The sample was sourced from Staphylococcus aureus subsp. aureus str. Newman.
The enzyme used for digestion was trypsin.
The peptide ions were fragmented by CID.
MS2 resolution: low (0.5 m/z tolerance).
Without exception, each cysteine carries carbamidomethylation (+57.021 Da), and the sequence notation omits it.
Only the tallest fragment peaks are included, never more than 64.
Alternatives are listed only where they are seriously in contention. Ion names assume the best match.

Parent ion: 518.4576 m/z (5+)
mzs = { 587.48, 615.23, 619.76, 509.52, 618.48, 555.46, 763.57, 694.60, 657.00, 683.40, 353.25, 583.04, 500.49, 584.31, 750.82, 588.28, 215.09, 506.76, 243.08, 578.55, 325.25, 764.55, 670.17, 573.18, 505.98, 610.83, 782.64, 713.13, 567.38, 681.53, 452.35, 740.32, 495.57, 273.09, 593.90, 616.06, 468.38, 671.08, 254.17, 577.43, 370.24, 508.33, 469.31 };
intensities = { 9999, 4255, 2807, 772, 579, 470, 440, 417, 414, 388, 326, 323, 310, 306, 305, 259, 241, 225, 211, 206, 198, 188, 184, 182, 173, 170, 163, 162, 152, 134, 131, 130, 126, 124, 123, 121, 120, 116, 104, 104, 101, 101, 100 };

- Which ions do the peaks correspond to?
  618.48 y15³⁺, 243.08 b2 +LE, 583.04 b10²⁺, 587.48 b15³⁺, 353.25 b4-H2O, 215.09 a2

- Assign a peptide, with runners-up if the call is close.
  LEGAHLDYEK[Label:13C(6)15N(2)]ENSEHFNVEIAK[Label:13C(6)15N(2)] (99%)

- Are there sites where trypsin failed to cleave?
  Zero missed sites.